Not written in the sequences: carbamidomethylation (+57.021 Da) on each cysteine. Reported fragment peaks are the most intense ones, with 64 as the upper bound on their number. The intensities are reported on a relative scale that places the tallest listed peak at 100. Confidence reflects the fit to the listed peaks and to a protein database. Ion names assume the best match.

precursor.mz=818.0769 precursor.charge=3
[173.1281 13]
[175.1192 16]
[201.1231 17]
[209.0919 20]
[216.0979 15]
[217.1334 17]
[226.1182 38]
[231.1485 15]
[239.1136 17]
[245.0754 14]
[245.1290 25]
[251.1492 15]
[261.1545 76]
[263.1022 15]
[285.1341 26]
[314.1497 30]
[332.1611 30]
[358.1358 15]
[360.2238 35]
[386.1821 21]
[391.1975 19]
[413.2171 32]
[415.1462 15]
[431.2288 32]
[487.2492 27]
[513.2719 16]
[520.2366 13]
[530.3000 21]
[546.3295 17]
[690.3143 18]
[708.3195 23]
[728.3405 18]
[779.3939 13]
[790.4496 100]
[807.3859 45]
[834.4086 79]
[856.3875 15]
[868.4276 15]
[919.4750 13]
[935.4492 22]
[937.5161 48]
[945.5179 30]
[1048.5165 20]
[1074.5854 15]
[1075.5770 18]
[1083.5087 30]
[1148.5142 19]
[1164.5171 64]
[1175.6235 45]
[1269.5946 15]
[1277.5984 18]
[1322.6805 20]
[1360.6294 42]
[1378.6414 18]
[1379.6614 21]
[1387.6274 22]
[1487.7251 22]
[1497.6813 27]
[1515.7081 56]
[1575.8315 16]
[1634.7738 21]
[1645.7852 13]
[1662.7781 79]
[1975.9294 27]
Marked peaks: 261.1545 (y2) | 360.2238 (y3) | 546.3295 (y5) | 790.4496 (y7) | 937.5161 (y8) | 1074.5854 (y9) | 1175.6235 (y10) | 391.1975 (b3) | 520.2366 (b4) | 708.3195 (b6) | 807.3859 (b7) | 935.4492 (b8) | 1164.5171 (b10) | 1277.5984 (b11) | 1378.6414 (b12) | 1515.7081 (b13) | 1662.7781 (b14) | 690.3143 (b6-H2O) | 1360.6294 (b12-H2O) | 1497.6813 (b13-H2O) | 1975.9294 (b17-H2O) | 779.3939 (a7) | 1634.7738 (a14) | 173.1281 (internal-TV-CO) | 201.1231 (internal-TV) | 217.1334 (internal-FP-CO) | 239.1136 (internal-TH) | 245.0754 (internal-DE) | 245.1290 (internal-FP) | 263.1022 (internal-FD) | 285.1341 (internal-HF) | 314.1497 (internal-PFS-H2O) | 332.1611 (internal-PFS) | 358.1358 (internal-QND) | 386.1821 (internal-THF) | 431.2288 (internal-PFSV) | 530.3000 (internal-PFSVV)
Possible peptides:
#1 KFDESTVQNDITHFPFSVVNK (0.99)
Modifications: none; Monoisotopic mass: 2451.2070 Da; Intensity explained: 66%; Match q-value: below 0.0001; Precursor neutral mass: 2451.209 Da; Order taken from the database: K1-D3, S5-T6, N9-D10, P15-F16, S17-V18, N20-K21

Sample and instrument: The specimen is from Schistosoma mansoni. Digestion protease: trypsin.